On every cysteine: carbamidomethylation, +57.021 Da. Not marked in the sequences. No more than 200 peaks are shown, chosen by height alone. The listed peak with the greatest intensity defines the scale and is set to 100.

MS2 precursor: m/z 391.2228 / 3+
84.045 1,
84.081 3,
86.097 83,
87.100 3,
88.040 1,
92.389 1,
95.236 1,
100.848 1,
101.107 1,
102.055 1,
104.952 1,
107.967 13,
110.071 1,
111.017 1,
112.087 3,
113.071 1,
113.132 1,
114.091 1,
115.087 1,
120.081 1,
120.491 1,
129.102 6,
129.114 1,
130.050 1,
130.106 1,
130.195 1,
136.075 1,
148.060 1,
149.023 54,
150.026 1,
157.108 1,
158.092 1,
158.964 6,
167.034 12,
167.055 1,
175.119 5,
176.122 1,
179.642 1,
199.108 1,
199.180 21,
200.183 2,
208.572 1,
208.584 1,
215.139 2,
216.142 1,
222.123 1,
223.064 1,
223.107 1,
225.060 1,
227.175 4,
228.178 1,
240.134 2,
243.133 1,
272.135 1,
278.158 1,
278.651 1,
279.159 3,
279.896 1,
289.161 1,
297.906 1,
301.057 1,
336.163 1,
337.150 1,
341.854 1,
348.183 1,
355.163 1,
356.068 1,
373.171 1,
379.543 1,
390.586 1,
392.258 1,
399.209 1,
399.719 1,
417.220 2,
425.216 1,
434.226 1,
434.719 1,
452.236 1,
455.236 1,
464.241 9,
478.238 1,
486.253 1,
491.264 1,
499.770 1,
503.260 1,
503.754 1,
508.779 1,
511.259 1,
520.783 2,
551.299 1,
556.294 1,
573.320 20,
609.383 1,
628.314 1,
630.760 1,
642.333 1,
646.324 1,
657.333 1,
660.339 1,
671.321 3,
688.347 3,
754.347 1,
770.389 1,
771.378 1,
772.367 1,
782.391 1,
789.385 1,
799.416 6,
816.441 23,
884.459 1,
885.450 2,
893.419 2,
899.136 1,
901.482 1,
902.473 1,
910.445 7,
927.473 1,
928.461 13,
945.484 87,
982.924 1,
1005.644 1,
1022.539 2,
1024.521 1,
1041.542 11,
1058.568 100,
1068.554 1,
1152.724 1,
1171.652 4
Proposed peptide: LLEKDRQNR
Confidence: 99%
Not ruled out: none
Mods: none
Molecular formula: C48H86N18O16
Theoretical neutral mass: 1170.6469 Da
Cleavages seen: 8 of 8
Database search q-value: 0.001
Protein match: Serine/threonine-protein kinase Sgk3 (SGK3, Q96BR1)
Protein positions: 395-403
Precursor neutral mass: 1170.647 Da
Peptide ends: one end was not made by the enzyme
Identified fragments: y1 (175.12) | y2 (289.16) | y3 (417.22) | y4 (573.32) | y5 (688.35) | y6 (816.44) | y7 (945.48) | y8 (1058.57) | b2 (227.18) | y1-H2O (157.11) | y1-NH3 (158.09) | y2-NH3 (272.14) | y3-H2O (399.21) | y4-NH3 (556.29) | y4-NH3++ (278.65) | y5-NH3 (671.32) | y5-NH3++ (336.16) | y6-NH3 (799.42) | y6-H2O++ (399.72) | y7-H2O (927.47) | y7-NH3 (928.46) | y7-H2O++ (464.24) | y8-NH3 (1041.54) | y8-H2O++ (520.78) | a2 (199.18) | p (1171.65) | internal LE-CO (215.14) | internal LE (243.13) | internal EKD-H2O (355.16) | internal EKD (373.17) | internal LEKD (486.25) | imm. E-H2O (84.05) | imm. K-NH3 (84.08) | imm. L/I (86.10) | imm. D (88.04) | imm. K (101.11) | imm. E (102.06) | imm. R-NH3 (112.09) | imm. R (129.11) | imm. L/I 13C (87.10) | y1 13C (176.12) | a2 13C (200.18) | internal LE-CO 13C (216.14) | b2 13C (228.18)

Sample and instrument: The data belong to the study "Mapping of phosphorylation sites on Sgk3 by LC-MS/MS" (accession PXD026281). Source organism: Homo sapiens. The sample: strain: HEK 293T cells (expression host); material: purified recombinant Sgk3 protein; extract: GluC digest. The protease here was Glu-C. The peptides were measured on Q Exactive. These are deconvoluted peaks, so an ion of higher charge, the precursor included, can appear at its 1+ m/z.